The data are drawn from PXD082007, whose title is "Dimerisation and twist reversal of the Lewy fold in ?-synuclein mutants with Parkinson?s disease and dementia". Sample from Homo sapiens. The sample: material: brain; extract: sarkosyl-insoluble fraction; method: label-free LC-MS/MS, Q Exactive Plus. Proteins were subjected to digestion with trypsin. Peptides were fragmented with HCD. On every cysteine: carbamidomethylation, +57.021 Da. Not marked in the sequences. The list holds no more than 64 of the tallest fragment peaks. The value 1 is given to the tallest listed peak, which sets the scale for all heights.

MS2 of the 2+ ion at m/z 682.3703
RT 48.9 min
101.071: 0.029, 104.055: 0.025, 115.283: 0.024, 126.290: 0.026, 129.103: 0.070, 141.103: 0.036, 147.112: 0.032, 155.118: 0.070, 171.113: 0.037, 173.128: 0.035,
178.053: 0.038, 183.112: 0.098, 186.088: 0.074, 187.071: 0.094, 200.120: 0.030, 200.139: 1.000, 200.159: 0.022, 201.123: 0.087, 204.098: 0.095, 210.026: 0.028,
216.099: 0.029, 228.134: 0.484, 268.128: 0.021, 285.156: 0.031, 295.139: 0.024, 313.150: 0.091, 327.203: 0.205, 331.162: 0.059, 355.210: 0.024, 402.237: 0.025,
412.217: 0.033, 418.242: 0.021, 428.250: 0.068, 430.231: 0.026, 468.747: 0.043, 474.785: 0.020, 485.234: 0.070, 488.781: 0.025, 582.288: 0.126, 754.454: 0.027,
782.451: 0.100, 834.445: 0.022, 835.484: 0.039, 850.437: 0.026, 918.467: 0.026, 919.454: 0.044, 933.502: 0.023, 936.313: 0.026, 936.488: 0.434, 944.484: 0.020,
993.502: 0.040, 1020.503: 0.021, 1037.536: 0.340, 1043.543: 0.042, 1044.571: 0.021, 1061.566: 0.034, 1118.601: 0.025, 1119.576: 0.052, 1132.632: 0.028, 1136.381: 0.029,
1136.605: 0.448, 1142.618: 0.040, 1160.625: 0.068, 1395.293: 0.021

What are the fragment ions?
200.139 (a(2)), 228.134 (b(2)), 1136.605 (y(11)), 936.488 (y(9)), 1037.536 (y(10)), 327.203 (b(3)), 582.288 (y(6)), 782.451 (b(7)), 183.112 (int VT-H2O), 204.098 (y(2)), 187.071 (y(2)-NH3), 313.150 (int PSQ), 201.123 (int VT), 186.088 (y(2)-H2O), 485.234 (y(5)), 428.250 (b(4)), 1119.576 (y(11)-NH3), 919.454 (y(9)-NH3), 468.747 (y(9)^2+), 173.128 (int VT-CO), 101.071 (imm(Q)), 216.099 (int SQ), 754.454 (a(7)), 1118.601 (y(11)-H2O), 488.781 (b(9)^2+), 355.210 (int TPR), 295.139 (int PSQ-H2O), 1020.503 (y(10)-NH3)

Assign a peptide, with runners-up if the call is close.
NIVTPRTPPPSQG
Probability correct: 0.99